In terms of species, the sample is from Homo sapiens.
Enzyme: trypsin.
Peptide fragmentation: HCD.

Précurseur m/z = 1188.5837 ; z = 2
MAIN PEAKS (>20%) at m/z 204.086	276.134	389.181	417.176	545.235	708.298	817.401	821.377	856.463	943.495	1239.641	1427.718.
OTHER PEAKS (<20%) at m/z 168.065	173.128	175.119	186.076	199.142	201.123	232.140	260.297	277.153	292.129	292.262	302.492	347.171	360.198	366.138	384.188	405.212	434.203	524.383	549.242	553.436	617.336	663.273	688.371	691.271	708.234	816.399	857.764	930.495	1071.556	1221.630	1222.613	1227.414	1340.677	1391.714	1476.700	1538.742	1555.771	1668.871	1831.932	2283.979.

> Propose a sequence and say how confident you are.
(-17.03)-QSAFQYLQSTPAQSPAAGTVQGR (99%)

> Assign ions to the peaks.
175.119 y1, 232.140 y2, 360.198 y3, 617.336 y6, 688.371 y7, 856.463 y9, 943.495 y10, 1071.556 y11, 1239.641 y13, 1427.718 y15, 1555.771 y16, 1668.871 y17, 1831.932 y18, 417.176 b4, 545.235 b5, 708.298 b6, 821.377 b7, 1221.630 y13-H2O, 1222.613 y13-NH3, 1538.742 y16-NH3, 691.271 b6-NH3, 389.181 a4, 173.128 int(TV-CO), 201.123 int(TV), 276.134 int(FQ), 277.153 int(YL), 292.129 int(QY), 347.171 int(AFQ), 384.188 int(PAQS), 405.212 int(QYL), 434.203 int(SAFQ)